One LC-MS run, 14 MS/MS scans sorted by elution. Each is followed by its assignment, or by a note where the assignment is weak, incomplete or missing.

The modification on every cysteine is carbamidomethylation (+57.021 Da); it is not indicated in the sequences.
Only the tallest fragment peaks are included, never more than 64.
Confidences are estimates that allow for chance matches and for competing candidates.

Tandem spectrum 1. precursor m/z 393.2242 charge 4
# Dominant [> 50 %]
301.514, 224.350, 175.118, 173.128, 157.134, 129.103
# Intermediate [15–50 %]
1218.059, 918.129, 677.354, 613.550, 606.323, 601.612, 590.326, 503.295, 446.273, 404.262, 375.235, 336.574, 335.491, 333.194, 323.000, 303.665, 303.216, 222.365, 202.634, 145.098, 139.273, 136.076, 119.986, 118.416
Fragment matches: 175.118 y1 | 157.134 a2 | 404.262 y3 | 303.216 y2 | 202.634 y3²⁺ | 606.323 y5 | 677.354 y6 | 303.665 y5²⁺
Putative peptide: ALKAHTVATASDTKR
Reliability: highly likely, 90%
Also possible: none close
Precursor mass error: +2.7 ppm
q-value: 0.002
Order taken from the database: A1-T9, S11-D12

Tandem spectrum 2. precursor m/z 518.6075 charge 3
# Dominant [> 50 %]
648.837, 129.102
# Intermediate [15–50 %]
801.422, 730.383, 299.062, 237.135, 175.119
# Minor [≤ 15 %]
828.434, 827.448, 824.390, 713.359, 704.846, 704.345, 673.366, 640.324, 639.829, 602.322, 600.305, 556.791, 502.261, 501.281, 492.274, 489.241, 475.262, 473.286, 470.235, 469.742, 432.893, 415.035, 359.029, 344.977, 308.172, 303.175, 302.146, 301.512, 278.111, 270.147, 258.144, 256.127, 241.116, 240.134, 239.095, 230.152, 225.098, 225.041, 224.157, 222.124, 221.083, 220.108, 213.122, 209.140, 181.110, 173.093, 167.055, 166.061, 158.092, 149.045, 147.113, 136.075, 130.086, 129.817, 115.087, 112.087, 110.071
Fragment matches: 648.837 y12²⁺ | 175.119 y1 | 730.383 y7 | 713.359 y13²⁺ | 240.134 b2-H2O | 827.448 y8 | 158.092 y1-NH3 | 470.235 int(PSER) | 640.324 y12-NH3²⁺ | 704.846 y13-NH3²⁺ | 704.345 y13-H2O²⁺ | 258.144 b2 | 639.829 y12-H2O²⁺ | 600.305 y11²⁺ | 112.087 imm(R-NH3) | 602.322 y5 | 673.366 y6 | 492.274 y9²⁺ | 241.116 b2-NH3 | 432.893 y12³⁺ | 556.791 y10²⁺ | 230.152 a2 | 473.286 y4
Putative peptide: KEPSERPGAENLAR
Reliability: almost certain, 99%
Also possible: none close
Precursor mass error: +3.2 ppm
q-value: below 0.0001
Order taken from the database: N11-A13

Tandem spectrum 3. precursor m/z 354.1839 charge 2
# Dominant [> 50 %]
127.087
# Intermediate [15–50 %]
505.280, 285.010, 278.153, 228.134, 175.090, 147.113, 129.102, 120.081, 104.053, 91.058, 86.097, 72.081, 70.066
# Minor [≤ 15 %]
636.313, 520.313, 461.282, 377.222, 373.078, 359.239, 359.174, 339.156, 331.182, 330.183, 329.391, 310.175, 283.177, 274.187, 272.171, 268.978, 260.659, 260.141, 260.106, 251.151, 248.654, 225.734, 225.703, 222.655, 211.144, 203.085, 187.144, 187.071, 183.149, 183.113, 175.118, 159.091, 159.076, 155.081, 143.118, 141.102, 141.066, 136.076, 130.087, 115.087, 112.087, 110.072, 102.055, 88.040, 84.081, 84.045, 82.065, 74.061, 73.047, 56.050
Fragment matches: 175.090 a2 | 278.153 y2 | 228.134 int(GAV) | 72.081 imm(V) | 505.280 y5 | 129.102 y1-H2O | 147.113 y1 | 104.053 imm(M) | 84.081 imm(K-NH3) | 130.087 y1-NH3 | 260.106 b3 | 377.222 y3 | 203.085 b2 | 359.174 int(MGAV) | 260.141 y2-H2O
Putative peptide: AMGAVMK
Reliability: almost certain, 99%
Also possible: none close
Precursor mass error: +3.7 ppm
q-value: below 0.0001
Order taken from the database: A1-M2

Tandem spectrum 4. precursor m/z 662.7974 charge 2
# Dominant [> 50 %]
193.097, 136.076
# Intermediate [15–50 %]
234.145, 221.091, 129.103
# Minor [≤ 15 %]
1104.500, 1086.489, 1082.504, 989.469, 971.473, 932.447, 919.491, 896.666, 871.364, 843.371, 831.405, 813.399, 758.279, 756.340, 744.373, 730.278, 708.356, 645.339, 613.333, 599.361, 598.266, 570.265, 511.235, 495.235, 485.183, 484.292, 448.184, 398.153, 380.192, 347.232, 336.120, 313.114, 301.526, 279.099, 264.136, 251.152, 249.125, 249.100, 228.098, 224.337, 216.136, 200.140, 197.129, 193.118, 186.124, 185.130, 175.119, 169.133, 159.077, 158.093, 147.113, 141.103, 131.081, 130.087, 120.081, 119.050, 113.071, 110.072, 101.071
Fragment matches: 193.097 a2 | 136.076 imm(Y) | 129.103 y1-H2O | 221.091 b2 | 234.145 y2 | 831.405 y7 | 110.072 imm(H) | 989.469 y9 | 1104.500 y10 | 147.113 y1 | 130.087 y1-NH3 | 484.292 y4 | 251.152 int(HL) | 336.120 b3 | 613.333 y5 | 347.232 y3 | 744.373 y6 | 279.099 int(YD) | 216.136 y2-H2O | 380.192 int(EHL) | 131.081 int(GT-CO) | 1086.489 y10-H2O | 932.447 y8 | 485.183 int(SMEH) | 971.473 y9-H2O | 398.153 int(MEH) | 511.235 int(MEHL) | 159.077 int(GT) | 813.399 y7-H2O | 495.235 y9²⁺
Putative peptide: GYDGTSMEHLSK
Reliability: almost certain, 99%
Also possible: none close
Precursor mass error: +2.8 ppm
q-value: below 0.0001
Order taken from the database: G1-Y2

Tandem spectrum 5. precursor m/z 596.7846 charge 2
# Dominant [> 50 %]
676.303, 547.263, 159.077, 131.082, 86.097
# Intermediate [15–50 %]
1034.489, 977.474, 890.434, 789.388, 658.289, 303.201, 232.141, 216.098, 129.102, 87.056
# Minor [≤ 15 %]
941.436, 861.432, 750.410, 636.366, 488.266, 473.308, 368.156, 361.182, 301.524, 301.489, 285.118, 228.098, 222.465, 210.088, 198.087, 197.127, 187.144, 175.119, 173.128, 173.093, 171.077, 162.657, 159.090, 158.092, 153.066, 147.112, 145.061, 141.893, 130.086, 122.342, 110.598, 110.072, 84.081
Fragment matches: 131.082 a2 | 676.303 y5 | 159.077 b2 | 86.097 imm(L/I) | 547.263 y4 | 1034.489 y9 | 789.388 y6 | 232.141 y2 | 216.098 b3 | 890.434 y7 | 977.474 y8 | 658.289 y5-H2O | 361.182 y3 | 159.090 imm(W) | 175.119 y1 | 285.118 b4-H2O | 145.061 int(GS) | 158.092 y1-NH3 | 198.087 b3-H2O
Putative peptide: SAGSTIEWEGR
Reliability: almost certain, 99%
Also possible: none close
Precursor mass error: +2.2 ppm
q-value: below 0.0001
Order taken from the database: S1-A2
Probably co-isolated: LSNENYGIGVK (2+), giving 147.112 y1 | 303.201 y3 | 473.308 y5 | 636.366 y6 | 750.410 y7

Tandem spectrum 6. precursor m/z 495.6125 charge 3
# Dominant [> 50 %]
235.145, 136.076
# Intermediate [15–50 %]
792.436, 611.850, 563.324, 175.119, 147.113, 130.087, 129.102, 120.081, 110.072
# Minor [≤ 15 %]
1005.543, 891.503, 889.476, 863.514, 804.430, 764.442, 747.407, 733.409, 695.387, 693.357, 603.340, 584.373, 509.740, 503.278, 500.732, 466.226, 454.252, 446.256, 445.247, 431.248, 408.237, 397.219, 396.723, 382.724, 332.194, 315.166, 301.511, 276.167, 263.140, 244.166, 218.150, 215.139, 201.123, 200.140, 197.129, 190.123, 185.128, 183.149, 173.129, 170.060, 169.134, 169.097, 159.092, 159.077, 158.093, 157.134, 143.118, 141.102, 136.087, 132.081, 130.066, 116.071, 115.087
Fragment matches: 136.076 imm(Y) | 235.145 a2 | 129.102 y1-H2O | 611.850 y12²⁺ | 147.113 y1 | 563.324 y11²⁺ | 130.087 y1-NH3 | 218.150 y2 | 408.237 y12³⁺ | 332.194 y3 | 315.166 y3-NH3 | 201.123 y2-NH3 | 263.140 b2 | 603.340 y12-NH3²⁺ | 200.140 y2-H2O
Putative peptide: YVPGDRVGPLVNAK
Reliability: highly likely, 90%
Also possible: none close
Precursor mass error: +0.6 ppm
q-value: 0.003
Order taken from the database: Y1-V2, G4-V11

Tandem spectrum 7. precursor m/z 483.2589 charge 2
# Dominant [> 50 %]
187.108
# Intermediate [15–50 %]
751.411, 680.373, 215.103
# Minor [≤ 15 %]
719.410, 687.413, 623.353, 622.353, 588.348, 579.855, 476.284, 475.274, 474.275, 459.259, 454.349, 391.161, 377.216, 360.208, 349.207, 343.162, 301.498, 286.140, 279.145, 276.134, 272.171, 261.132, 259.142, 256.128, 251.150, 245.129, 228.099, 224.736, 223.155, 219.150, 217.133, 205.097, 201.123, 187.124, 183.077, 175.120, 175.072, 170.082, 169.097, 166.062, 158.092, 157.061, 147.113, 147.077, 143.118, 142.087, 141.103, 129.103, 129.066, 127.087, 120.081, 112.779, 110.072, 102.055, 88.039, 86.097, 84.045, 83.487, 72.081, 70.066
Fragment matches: 187.108 a2 | 751.411 y7 | 215.103 b2 | 680.373 y6 | 476.284 y4 | 120.081 imm(F) | 72.081 imm(V) | 377.216 y3 | 623.353 y5 | 175.120 y1 | 286.140 b3 | 343.162 b4 | 276.134 int(AGF) | 129.066 int(AG) | 259.142 y2-NH3 | 88.039 a1 | 201.123 int(VT) | 205.097 int(GF) | 158.092 y1-NH3 | 459.259 y4-NH3
Putative peptide: DVAGFVTTR
Reliability: almost certain, 99%
Also possible: none close
Precursor mass error: +5.6 ppm
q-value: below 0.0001
Order taken from the database: D1-V2

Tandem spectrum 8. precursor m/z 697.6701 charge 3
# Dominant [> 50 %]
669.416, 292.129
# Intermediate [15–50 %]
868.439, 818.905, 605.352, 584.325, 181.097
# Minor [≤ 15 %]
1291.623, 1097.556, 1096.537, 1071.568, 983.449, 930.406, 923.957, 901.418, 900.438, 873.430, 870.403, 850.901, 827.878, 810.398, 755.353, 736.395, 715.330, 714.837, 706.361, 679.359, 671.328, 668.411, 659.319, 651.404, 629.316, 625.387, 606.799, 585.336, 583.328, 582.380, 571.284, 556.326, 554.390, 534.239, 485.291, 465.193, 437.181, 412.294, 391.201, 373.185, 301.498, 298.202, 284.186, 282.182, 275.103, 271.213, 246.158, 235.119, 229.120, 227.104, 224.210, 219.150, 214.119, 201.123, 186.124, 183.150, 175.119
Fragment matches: 292.129 b2 | 818.905 y14-CH4SO²⁺ | 868.439 y15-CH4SO²⁺ | 850.901 y14²⁺ | 175.119 y1 | 275.103 b2-NH3 | 900.438 y15²⁺ | 391.201 b3 | 1291.623 b11 | 373.185 b3-H2O | 736.395 y6-CH4SO
Putative peptide: YQVPERFEGGQM[+15.9949]PLHMR
Reliability: more likely than not, 65%
Also possible: YQVPERFEGGQMPLHM[+15.9949]R (less likely, 25%)
Same sequence; the site is what is uncertain.

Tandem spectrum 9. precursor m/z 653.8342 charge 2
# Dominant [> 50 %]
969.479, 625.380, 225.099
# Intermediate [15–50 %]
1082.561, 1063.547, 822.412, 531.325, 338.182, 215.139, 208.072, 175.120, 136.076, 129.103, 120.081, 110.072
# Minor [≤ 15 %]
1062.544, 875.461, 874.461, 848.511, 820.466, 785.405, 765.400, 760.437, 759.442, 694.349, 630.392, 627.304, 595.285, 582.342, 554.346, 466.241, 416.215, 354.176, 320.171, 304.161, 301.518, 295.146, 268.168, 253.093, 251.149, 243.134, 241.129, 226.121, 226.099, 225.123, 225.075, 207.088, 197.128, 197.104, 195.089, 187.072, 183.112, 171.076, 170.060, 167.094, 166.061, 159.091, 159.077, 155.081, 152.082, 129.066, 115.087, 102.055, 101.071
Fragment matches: 225.099 b2 | 969.479 y9 | 338.182 b3 | 1082.561 y10 | 822.412 y8 | 175.120 y1 | 110.072 imm(H) | 120.081 imm(F) | 136.076 imm(Y) | 466.241 y4 | 197.104 a2 | 320.171 b3-H2O | 102.055 imm(E) | 129.066 int(GA) | 101.071 int(GA-CO) | 207.088 b2-H2O | 765.400 y7 | 694.349 y6 | 159.077 int(EG-CO) | 187.072 int(EG) | 251.149 int(HL) | 595.285 y5
Putative peptide: SHLFGAVEGYAR
Reliability: almost certain, 99%
Also possible: none close
Precursor mass error: +5.6 ppm
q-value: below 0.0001
Order taken from the database: S1-H2, G9-A11

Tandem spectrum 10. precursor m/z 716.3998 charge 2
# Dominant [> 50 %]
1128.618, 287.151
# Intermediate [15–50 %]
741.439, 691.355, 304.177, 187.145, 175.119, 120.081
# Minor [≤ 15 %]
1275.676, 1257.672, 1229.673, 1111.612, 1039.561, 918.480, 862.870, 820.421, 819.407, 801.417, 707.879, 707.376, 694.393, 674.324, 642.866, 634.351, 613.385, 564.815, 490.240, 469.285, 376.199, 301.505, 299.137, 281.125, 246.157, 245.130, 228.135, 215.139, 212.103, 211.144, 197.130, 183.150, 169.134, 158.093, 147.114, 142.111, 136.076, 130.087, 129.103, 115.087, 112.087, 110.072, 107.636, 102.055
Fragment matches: 1128.618 y10 | 287.151 b2-NH3 | 304.177 b2 | 175.119 y1 | 120.081 imm(F) | 691.355 y6 | 741.439 b6 | 819.407 y7 | 918.480 y8 | 211.144 int(PL) | 564.815 y10²⁺ | 707.879 prec-NH3²⁺ | 613.385 b5 | 183.150 int(PL-CO) | 634.351 y11-NH3²⁺ | 1229.673 a11 | 158.093 y1-NH3 | 674.324 y6-NH3 | 246.157 y2 | 281.125 int(PNS-H2O) | 1257.672 b11 | 1039.561 b9 | 212.103 int(PN) | 642.866 y11²⁺ | 228.135 int(VQ) | 112.087 imm(R-NH3) | 1111.612 y10-NH3 | 376.199 y3-NH3 | 299.137 int(PNS)
Putative peptide: FRPLVQPNSFAR
Reliability: almost certain, 99%
Also possible: none close
Precursor mass error: +4.7 ppm
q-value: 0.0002
Order taken from the database: P3-L4, P7-S9

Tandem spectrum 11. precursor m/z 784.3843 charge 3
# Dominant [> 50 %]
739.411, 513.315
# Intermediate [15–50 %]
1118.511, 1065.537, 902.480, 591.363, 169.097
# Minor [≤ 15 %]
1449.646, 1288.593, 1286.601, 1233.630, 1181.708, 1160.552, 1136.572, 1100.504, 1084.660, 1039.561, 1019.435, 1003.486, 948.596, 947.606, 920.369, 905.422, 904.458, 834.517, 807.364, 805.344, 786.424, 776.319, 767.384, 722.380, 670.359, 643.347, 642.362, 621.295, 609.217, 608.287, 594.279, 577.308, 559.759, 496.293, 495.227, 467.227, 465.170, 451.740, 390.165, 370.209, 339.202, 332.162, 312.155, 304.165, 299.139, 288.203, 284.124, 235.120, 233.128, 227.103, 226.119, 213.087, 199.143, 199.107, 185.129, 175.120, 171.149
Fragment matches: 739.411 y6 | 513.315 y4 | 1118.511 b11 | 902.480 y7 | 1065.537 y8 | 169.097 int(PA) | 171.149 a2 | 332.162 int(PAY) | 175.120 y1 | 235.120 int(PH) | 807.364 b8 | 1286.601 b13 | 370.209 y6²⁺ | 1003.486 b10 | 227.103 int(PE) | 1233.630 y10 | 465.170 int(PHDD) | 199.107 int(PE-CO) | 284.124 int(DPA) | 496.293 y4-NH3 | 226.119 int(PQ) | 213.087 int(DP) | 199.143 b2 | 1100.504 b11-H2O | 642.362 y5 | 1136.572 y9 | 451.740 y7²⁺ | 339.202 int(PQI) | 288.203 y2 | 608.287 b12²⁺ | 722.380 y6-NH3 | 559.759 b11²⁺ | 495.227 int(PAYY) | 577.308 b6 | 312.155 int(DPV) | 390.165 int(YPE)
Putative peptide: VVGSPHDDPVDPAYYPEPQIR
Reliability: almost certain, 99%
Also possible: none close
Precursor mass error: +3.4 ppm
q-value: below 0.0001
Order taken from the database: G3-H6, P9-V10, P18-Q19
Probably co-isolated: IASDPHLGKLTFIR (2+), giving 185.129 b2 | 621.295 b6 | 834.517 y7 | 947.606 y8 | 1084.660 y9

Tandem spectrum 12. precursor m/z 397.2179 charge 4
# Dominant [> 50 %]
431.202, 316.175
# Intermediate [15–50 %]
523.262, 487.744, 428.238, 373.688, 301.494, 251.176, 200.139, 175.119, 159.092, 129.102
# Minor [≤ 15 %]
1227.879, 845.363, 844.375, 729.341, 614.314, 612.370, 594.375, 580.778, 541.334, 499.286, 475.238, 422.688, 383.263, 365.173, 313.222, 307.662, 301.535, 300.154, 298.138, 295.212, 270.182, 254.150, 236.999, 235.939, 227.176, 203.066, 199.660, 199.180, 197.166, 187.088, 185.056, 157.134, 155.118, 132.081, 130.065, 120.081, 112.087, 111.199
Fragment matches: 316.175 y4²⁺ | 431.202 y6²⁺ | 373.688 y5²⁺ | 159.092 imm(W) | 175.119 y1 | 487.744 y7²⁺ | 523.262 y8²⁺ | 428.238 y3-NH3 | 200.139 b2 | 313.222 b3 | 614.314 y4-NH3 | 112.087 imm(R-NH3) | 612.370 b6 | 580.778 y9²⁺ | 729.341 y5-NH3 | 844.375 y6-NH3 | 199.180 int(IL-CO) | 365.173 y5-NH3²⁺ | 307.662 y4-NH3²⁺ | 227.176 int(IL) | 541.334 b5 | 422.688 y6-NH3²⁺ | 295.212 b3-H2O | 300.154 int(LDA)
Putative peptide: AKILDAIDDWNRR
Reliability: almost certain, 99%
Also possible: none close
Precursor mass error: +3.3 ppm
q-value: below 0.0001
Order taken from the database: A1-K2, W10-R12

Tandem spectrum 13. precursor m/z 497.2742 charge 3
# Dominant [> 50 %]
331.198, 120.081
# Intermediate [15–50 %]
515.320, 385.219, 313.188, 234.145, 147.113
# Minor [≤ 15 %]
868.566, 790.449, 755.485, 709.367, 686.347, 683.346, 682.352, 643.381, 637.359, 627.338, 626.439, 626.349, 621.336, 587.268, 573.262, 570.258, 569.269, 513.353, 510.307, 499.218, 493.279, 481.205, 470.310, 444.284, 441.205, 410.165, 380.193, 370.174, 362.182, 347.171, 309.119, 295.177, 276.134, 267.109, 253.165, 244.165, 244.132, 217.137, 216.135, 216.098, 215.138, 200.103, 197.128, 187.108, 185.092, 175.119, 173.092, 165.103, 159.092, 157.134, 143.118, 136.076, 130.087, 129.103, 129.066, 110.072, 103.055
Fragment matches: 120.081 imm(F) | 331.198 y3 | 515.320 y5 | 313.188 y3-H2O | 234.145 y2 | 147.113 y1 | 129.103 y1-H2O | 276.134 int(FQ) | 626.349 y6-NH3 | 643.381 y6 | 569.269 b6-H2O | 444.284 y4 | 347.171 int(FQA) | 790.449 y7 | 185.092 int(PS) | 130.087 y1-NH3 | 570.258 b6-NH3 | 682.352 b7-H2O | 200.103 int(QA) | 173.092 int(TA) | 244.132 int(TAA) | 216.098 b2 | 499.218 b5-NH3 | 216.135 y2-H2O | 683.346 b7-NH3
Putative peptide: QSQTAALFQALPSK
Reliability: almost certain, 99%
Also possible: none close
Precursor mass error: +4.8 ppm
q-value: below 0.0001
Order taken from the database: Q1-S2, Q3-L7
Probably co-isolated: HEILQLELLRPK (3+), giving 244.165 y2 | 267.109 b2 | 380.193 b3 | 493.279 b4 | 513.353 y4 | 621.336 b5 | 626.439 y5 | 868.566 y7

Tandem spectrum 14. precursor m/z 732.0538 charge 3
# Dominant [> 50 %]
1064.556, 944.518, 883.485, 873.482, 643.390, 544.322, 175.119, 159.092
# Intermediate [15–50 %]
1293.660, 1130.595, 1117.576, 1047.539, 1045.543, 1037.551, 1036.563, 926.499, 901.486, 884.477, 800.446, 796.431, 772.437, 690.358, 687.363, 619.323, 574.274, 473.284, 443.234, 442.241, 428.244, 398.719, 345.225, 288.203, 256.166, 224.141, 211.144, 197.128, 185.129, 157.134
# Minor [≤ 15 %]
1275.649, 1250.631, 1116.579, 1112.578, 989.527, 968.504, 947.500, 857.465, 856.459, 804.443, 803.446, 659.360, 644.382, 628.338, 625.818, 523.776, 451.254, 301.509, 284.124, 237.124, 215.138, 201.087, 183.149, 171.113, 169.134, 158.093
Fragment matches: 159.092 imm(W) | 873.482 y8 | 944.518 y9 | 1064.556 b10 | 175.119 y1 | 643.390 y6 | 544.322 y5 | 883.485 b9-H2O | 687.363 b7 | 772.437 y7 | 574.274 b6 | 1130.595 y10 | 1036.563 a10 | 901.486 b9 | 345.225 y3 | 800.446 b8 | 473.284 y4 | 442.241 b9-H2O²⁺ | 197.128 int(LT-H2O) | 884.477 b9-NH3 | 288.203 y2 | 926.499 y9-H2O | 1293.660 y11 | 1047.539 b10-NH3 | 443.234 b5 | 428.244 y8-H2O²⁺ | 523.776 b10-H2O²⁺ | 1112.578 y10-H2O | 215.138 int(LT) | 158.093 y1-NH3 | 625.818 b11²⁺ | 857.465 y8-NH3+i | 856.459 y8-NH3 | 1250.631 b11 | 451.254 b9²⁺ | 171.113 int(VA) | 1275.649 y11-H2O
Putative peptide: RAGASMILTYWATEVAQGLR
Reliability: almost certain, 99%
Also possible: none close
Precursor mass error: +1.4 ppm
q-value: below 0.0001
Order taken from the database: R1-S5

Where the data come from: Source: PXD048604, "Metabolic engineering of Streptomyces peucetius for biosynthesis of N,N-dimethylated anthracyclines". Organism of origin: Streptomyces peucetius subsp. caesius. The protein sample was treated with trypsin for digestion. Instrument: Q Exactive HF, HCD.